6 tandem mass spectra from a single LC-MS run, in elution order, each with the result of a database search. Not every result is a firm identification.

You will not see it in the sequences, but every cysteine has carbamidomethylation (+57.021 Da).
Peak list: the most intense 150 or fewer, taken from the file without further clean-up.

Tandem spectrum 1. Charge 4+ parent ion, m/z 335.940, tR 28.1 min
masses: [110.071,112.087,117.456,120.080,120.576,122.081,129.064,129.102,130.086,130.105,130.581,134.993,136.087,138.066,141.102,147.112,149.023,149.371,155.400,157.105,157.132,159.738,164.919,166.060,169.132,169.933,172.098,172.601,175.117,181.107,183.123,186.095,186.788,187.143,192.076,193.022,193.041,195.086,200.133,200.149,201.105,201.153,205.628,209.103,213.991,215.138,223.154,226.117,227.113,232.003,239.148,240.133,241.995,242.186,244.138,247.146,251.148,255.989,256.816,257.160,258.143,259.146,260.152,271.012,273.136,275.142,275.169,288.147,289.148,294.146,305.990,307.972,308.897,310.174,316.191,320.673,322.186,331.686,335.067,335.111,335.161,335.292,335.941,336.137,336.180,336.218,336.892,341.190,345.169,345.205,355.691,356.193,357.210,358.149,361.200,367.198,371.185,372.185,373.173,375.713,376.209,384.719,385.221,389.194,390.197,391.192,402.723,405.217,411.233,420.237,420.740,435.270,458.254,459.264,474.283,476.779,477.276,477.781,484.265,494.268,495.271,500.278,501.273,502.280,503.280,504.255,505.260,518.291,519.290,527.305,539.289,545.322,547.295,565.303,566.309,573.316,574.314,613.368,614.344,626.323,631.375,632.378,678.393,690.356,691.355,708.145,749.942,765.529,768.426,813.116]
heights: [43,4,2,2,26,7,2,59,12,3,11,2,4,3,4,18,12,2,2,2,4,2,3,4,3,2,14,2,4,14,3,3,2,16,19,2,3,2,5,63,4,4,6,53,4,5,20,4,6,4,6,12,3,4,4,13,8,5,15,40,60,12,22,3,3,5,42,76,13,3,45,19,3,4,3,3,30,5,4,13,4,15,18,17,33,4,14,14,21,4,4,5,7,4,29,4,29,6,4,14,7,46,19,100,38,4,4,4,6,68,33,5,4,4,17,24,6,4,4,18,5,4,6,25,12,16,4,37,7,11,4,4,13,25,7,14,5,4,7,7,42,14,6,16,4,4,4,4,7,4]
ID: RMTLAHIKDQK
Posterior probability: 0.99
Next best: none in contention
Backbone bonds with an ion: 8 of 10
Neutral mass: 1339.731 Da
Assigned peaks: [(389.19, "b3"), (288.15, "b2"), (420.24, "y7²⁺"), (258.14, "y2-NH3"), (129.10, "y1-H2O"), (209.10, "internal AH"), (384.72, "y6²⁺"), (110.07, "immonium H"), (275.17, "y2"), (631.38, "y5"), (257.16, "y2-H2O"), (390.20, "b3 M+1"), (518.29, "y4"), (420.74, "y7²⁺ M+1"), (322.19, "internal LAH"), (361.20, "a3"), (371.19, "b3-H2O"), (502.28, "b4"), (476.78, "y8²⁺"), (260.15, "a2"), (223.15, "internal HI-CO"), (385.22, "y6²⁺ M+1"), (147.11, "y1"), (494.27, "internal HIKD"), (335.94, "prec⁴⁺"), (474.28, "a4"), (187.14, "internal TL-CO"), (256.82, "y6³⁺"), (375.71, "y6-H2O²⁺"), (181.11, "internal AH-CO"), (573.32, "b5"), (632.38, "y5 M+1"), (289.15, "b2 M+1"), (130.09, "y1-NH3"), (503.28, "b4 M+1"), (259.15, "y2-NH3 M+1"), (527.31, "y9²⁺"), (251.15, "internal HI"), (519.29, "y4 M+1"), (376.21, "y6-NH3²⁺"), (614.34, "y5-NH3"), (768.43, "y6"), (357.21, "internal IKD"), (477.28, "y8²⁺ M+1"), (411.23, "y7-H2O²⁺"), (372.19, "y3-H2O"), (435.27, "internal LAHI"), (495.27, "internal HIKD M+1"), (215.14, "internal TL"), (356.19, "b9³⁺"), (574.31, "b5 M+1"), (331.69, "prec-NH3⁴⁺"), (500.28, "y4-H2O"), (545.32, "a5"), (373.17, "y3-NH3"), (477.78, "y8²⁺ M+2"), (613.37, "y5-H2O"), (112.09, "immonium R-NH3"), (484.27, "b4-H2O"), (242.19, "internal IK"), (355.69, "b6²⁺"), (316.19, "y5²⁺"), (186.10, "b3-H2O²⁺"), (130.11, "y1-H2O M+1")]

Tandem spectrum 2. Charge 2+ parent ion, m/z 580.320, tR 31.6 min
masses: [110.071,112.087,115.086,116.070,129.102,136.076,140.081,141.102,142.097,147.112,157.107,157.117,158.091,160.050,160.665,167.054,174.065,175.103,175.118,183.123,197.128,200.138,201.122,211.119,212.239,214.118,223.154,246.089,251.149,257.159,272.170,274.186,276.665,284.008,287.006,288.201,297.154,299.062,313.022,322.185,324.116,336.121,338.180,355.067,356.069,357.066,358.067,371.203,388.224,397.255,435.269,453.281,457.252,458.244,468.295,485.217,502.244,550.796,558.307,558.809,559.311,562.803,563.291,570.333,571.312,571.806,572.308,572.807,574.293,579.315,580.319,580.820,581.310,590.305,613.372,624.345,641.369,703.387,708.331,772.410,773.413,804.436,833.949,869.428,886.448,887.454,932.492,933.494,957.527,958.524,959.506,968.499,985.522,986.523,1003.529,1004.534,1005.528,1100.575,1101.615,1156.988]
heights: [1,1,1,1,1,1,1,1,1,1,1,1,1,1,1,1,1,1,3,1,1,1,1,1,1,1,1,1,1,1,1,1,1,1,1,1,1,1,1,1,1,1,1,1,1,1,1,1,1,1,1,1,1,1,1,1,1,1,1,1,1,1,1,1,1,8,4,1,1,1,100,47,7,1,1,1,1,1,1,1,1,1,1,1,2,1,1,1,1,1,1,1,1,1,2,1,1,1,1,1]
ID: RAQTLAMNVR
Posterior probability: 0.99
Next best: none in contention
Backbone bonds with an ion: 9 of 9
Neutral mass: 1158.625 Da
Assigned peaks: [(580.32, "prec²⁺"), (580.82, "prec²⁺ M+1"), (571.81, "prec-NH3²⁺"), (572.31, "prec-NH3²⁺ M+1"), (175.12, "y1"), (886.45, "b8"), (1003.53, "y9"), (957.53, "a9"), (641.37, "b6"), (572.81, "prec-NH3²⁺ M+2"), (772.41, "b7"), (985.52, "b9"), (932.49, "y8"), (571.31, "prec-H2O²⁺"), (157.11, "y1-H2O"), (986.52, "b9 M+1"), (1004.53, "y9 M+1"), (887.45, "b8 M+1"), (958.52, "a9 M+1"), (257.16, "y2-NH3"), (804.44, "y7"), (158.09, "y1-NH3"), (371.20, "y3-NH3"), (570.33, "b5"), (703.39, "y6"), (590.31, "y5"), (933.49, "y8 M+1"), (869.43, "b8-NH3"), (274.19, "y2"), (112.09, "immonium R-NH3"), (773.41, "b7 M+1"), (502.24, "y4-NH3"), (211.12, "b2-NH3"), (968.50, "b9-NH3"), (388.22, "y3"), (613.37, "a6"), (624.35, "b6-NH3"), (457.25, "b4"), (246.09, "internal MN"), (276.67, "b5-H2O²⁺"), (214.12, "internal NV")]

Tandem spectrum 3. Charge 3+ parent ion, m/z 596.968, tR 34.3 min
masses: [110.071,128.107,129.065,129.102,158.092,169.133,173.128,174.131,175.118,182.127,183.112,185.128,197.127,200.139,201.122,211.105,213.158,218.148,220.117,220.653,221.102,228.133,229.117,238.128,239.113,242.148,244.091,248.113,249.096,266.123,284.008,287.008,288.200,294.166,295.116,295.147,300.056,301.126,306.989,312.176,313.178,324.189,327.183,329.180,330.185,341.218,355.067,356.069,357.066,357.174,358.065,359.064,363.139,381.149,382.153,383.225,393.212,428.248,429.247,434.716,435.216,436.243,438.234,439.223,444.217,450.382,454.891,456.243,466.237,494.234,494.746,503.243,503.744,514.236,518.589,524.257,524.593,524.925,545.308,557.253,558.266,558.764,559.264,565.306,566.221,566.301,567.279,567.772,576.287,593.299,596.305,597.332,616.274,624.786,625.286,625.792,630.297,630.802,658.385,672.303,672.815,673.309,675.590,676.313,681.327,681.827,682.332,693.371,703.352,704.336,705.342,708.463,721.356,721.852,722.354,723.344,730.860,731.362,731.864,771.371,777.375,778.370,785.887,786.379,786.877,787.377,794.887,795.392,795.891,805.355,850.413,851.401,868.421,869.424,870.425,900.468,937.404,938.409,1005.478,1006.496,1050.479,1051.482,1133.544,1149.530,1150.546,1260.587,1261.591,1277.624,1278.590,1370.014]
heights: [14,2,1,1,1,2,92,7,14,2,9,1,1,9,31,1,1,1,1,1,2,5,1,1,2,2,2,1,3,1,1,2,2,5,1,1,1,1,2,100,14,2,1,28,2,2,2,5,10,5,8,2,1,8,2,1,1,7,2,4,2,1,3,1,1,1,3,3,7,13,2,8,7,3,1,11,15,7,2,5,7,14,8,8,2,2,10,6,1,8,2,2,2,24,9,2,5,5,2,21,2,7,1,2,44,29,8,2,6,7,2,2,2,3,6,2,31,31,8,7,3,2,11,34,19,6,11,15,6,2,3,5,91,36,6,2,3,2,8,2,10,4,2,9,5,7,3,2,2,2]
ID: SLQVLDQHPVGTSDHR
Posterior probability: 0.99
Next best: none in contention
Backbone bonds with an ion: 12 of 15
Neutral mass: 1787.882 Da
Assigned peaks: [(312.18, "y2"), (173.13, "a2"), (868.42, "y8"), (681.33, "y12²⁺"), (869.42, "y8 M+1"), (786.38, "y14-NH3²⁺"), (730.86, "y13²⁺"), (201.12, "b2"), (731.36, "y13²⁺ M+1"), (681.83, "y12²⁺ M+1"), (329.18, "b3"), (624.79, "y11²⁺"), (672.30, "y6"), (786.88, "y14-NH3²⁺ M+1"), (795.39, "y14²⁺ M+1"), (558.76, "y10-NH3²⁺"), (313.18, "y2 M+1"), (175.12, "y1"), (110.07, "immonium H"), (494.23, "y9-H2O²⁺"), (785.89, "y14-H2O²⁺"), (794.89, "y14²⁺"), (200.14, "internal QV-CO"), (183.11, "b2-H2O"), (625.29, "y11²⁺ M+1"), (1005.48, "y9"), (682.33, "y12²⁺ M+2"), (503.24, "y9²⁺"), (731.86, "y13²⁺ M+2"), (381.15, "internal DQH"), (559.26, "y10-NH3²⁺ M+1"), (558.27, "y10-H2O²⁺"), (673.31, "y6 M+1"), (174.13, "a2 M+1"), (503.74, "y9²⁺ M+1"), (428.25, "b4"), (771.37, "y7"), (722.35, "y13-NH3²⁺"), (787.38, "y14-NH3²⁺ M+2"), (795.89, "y14²⁺ M+2"), (870.43, "y8 M+2"), (557.25, "internal PVGTSD"), (294.17, "y2-H2O"), (851.40, "y8-NH3"), (357.17, "internal LDQ"), (228.13, "internal QV"), (434.72, "y8²⁺"), (456.24, "internal QVLD"), (514.24, "y4"), (721.85, "y13-H2O²⁺"), (850.41, "y8-H2O"), (341.22, "internal LQV"), (242.15, "internal LQ"), (616.27, "y11-NH3²⁺"), (330.19, "b3 M+1"), (382.15, "internal DQH M+1"), (625.79, "y11²⁺ M+2"), (244.09, "internal DQ"), (1133.54, "y10"), (435.22, "y8²⁺ M+1"), (169.13, "internal PV-CO"), (672.82, "y12-NH3²⁺"), (238.13, "internal QH-CO"), (266.12, "internal QH"), (229.12, "internal LD"), (158.09, "y1-NH3"), (213.16, "internal VL"), (197.13, "internal PV"), (295.15, "y2-NH3")]

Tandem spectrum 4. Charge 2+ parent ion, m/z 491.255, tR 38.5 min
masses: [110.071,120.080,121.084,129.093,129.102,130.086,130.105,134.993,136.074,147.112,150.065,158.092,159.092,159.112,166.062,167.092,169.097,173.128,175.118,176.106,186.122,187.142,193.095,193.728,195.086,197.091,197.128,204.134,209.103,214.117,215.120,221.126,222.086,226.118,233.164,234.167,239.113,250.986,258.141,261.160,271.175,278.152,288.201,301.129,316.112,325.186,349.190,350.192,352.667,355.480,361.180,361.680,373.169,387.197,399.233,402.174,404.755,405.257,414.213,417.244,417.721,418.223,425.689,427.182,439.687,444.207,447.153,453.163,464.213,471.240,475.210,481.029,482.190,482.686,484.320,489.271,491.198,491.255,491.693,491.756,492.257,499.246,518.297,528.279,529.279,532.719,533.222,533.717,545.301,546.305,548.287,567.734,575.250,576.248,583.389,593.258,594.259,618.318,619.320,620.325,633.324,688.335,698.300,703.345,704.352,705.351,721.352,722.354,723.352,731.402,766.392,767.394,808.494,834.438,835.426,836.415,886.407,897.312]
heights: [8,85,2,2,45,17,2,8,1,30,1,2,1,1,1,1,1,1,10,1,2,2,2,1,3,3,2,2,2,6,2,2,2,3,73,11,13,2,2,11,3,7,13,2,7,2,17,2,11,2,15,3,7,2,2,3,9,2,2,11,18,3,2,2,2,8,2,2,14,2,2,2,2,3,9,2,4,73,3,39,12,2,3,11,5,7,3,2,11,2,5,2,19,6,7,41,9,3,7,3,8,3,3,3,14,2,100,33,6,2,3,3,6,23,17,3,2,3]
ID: FLKEDAMK
Posterior probability: 0.99
Next best: none in contention
Backbone bonds with an ion: 7 of 7
Neutral mass: 980.495 Da
Assigned peaks: [(721.35, "y6"), (120.08, "immonium F"), (233.16, "a2"), (491.26, "prec²⁺"), (129.10, "y1-H2O"), (593.26, "y5"), (491.76, "prec²⁺ M+1"), (722.35, "y6 M+1"), (147.11, "y1"), (834.44, "y7"), (575.25, "y5-H2O"), (417.72, "y7²⁺"), (130.09, "y1-NH3"), (349.19, "y3"), (361.18, "y6²⁺"), (464.21, "y4"), (704.35, "b6"), (492.26, "prec²⁺ M+2"), (261.16, "b2"), (234.17, "a2 M+1"), (352.67, "y6-NH3²⁺"), (594.26, "y5 M+1"), (633.32, "b5"), (444.21, "internal KEDA"), (373.17, "internal KED"), (316.11, "internal EDA"), (278.15, "y2"), (723.35, "y6 M+2"), (576.25, "y5-H2O M+1"), (418.22, "y7²⁺ M+1"), (361.68, "y6²⁺ M+1"), (703.35, "y6-H2O"), (518.30, "b4"), (121.08, "immonium F M+1"), (705.35, "b6 M+1"), (350.19, "y3 M+1"), (447.15, "internal EDAM"), (130.11, "y1-H2O M+1")]

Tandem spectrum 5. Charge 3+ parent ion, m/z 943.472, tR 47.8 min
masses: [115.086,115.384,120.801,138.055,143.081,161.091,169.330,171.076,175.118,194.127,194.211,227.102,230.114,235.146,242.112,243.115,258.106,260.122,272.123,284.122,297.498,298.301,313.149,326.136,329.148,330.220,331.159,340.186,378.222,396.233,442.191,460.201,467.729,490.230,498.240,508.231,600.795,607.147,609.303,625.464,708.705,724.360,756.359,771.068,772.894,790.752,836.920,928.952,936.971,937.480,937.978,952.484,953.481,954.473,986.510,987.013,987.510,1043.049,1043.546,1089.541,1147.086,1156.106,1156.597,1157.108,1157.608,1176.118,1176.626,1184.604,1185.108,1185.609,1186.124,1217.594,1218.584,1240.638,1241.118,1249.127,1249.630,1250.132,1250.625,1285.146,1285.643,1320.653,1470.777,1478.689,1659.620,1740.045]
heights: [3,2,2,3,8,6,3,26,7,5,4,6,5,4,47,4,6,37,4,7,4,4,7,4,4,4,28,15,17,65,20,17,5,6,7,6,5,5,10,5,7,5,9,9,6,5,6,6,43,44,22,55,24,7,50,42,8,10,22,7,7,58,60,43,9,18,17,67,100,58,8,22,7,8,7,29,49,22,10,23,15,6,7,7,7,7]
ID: TSAAEGPELVSLQVLDQHPVGTGDHRD
Posterior probability: 0.60
Next best: none in contention
Neutral mass: 2827.394 Da
Assigned peaks: [(1249.63, "y23²⁺"), (242.11, "b3-H2O"), (260.12, "b3"), (331.16, "b4"), (171.08, "b2-H2O"), (1285.15, "y24²⁺"), (1250.13, "y23²⁺ M+1"), (1043.55, "y19²⁺"), (442.19, "b5-H2O"), (460.20, "b5"), (340.19, "internal PEL"), (1285.64, "y24²⁺ M+1"), (1250.63, "y23²⁺ M+2"), (284.12, "internal EGP"), (313.15, "b4-H2O"), (1241.12, "y23-NH3²⁺"), (1320.65, "y25²⁺"), (928.95, "y17-NH3²⁺"), (161.09, "a2"), (258.11, "internal AEG"), (230.11, "internal SAA"), (329.15, "internal AAEG"), (272.12, "internal AAE"), (243.12, "b3-H2O M+1")]

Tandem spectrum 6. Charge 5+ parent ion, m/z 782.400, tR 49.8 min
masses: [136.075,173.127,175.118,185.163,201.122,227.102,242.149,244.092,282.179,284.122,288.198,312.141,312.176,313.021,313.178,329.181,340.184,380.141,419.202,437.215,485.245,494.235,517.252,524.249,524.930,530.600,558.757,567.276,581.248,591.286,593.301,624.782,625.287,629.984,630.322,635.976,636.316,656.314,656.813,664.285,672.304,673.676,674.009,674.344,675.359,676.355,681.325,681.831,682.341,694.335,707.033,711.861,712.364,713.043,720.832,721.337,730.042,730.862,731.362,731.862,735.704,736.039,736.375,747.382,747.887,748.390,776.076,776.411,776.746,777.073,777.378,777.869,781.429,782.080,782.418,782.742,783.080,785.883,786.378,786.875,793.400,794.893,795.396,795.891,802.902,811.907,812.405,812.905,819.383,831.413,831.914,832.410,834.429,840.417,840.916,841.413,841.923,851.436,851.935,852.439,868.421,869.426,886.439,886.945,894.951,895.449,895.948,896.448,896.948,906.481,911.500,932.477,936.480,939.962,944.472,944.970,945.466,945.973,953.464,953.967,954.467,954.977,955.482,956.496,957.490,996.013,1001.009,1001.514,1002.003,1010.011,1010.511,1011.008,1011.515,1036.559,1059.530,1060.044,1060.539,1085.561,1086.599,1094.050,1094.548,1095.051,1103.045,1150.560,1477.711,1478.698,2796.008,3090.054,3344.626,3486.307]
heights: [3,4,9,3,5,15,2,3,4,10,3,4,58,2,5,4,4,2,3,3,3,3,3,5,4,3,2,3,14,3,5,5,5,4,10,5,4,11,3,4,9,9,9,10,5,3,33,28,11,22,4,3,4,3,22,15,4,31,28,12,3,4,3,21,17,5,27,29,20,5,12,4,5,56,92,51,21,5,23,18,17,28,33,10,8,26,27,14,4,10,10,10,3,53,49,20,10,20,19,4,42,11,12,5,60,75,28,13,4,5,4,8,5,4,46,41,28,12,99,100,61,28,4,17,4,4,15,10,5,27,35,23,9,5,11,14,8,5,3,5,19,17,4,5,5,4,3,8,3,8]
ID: [+42.0106]-YVRCCKKKTSAAEGPELVSLQVLDQHPVGTSDHR
Posterior probability: 0.90
Next best: none in contention
Backbone bonds with an ion: 13 of 33
Neutral mass: 3906.964 Da
Assigned peaks: [(895.45, "y16²⁺ M+1"), (894.95, "y16²⁺"), (312.18, "y2"), (944.47, "y17²⁺"), (868.42, "y8"), (944.97, "y17²⁺ M+1"), (681.33, "y12²⁺"), (795.40, "y14²⁺ M+1"), (730.86, "y13²⁺"), (731.36, "y13²⁺ M+1"), (794.89, "y14²⁺"), (681.83, "y12²⁺ M+1"), (895.95, "y16²⁺ M+2"), (945.47, "y17²⁺ M+2"), (786.38, "y14-NH3²⁺"), (851.44, "y15²⁺"), (851.94, "y15²⁺ M+1"), (786.88, "y14-NH3²⁺ M+1"), (1001.01, "y18²⁺"), (896.45, "y16²⁺ M+3"), (945.97, "y17²⁺ M+3"), (731.86, "y13²⁺ M+2"), (886.44, "y16-NH3²⁺"), (869.43, "y8 M+1"), (1001.51, "y18²⁺ M+1"), (795.89, "y14²⁺ M+2"), (284.12, "internal EGP"), (175.12, "y1"), (672.30, "y6"), (785.88, "y14-H2O²⁺"), (313.18, "y2 M+1"), (624.78, "y11²⁺"), (886.95, "y16-NH3²⁺ M+1"), (625.29, "y11²⁺ M+1"), (1477.71, "b12-H2O"), (329.18, "internal SLQ"), (629.98, "y17³⁺"), (852.44, "y15²⁺ M+2"), (340.18, "internal PEL"), (567.28, "y10²⁺"), (136.08, "immonium Y"), (494.24, "y9-H2O²⁺"), (558.76, "y10-NH3²⁺")]

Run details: The sample material stems from Homo sapiens. The fragments were produced by HCD.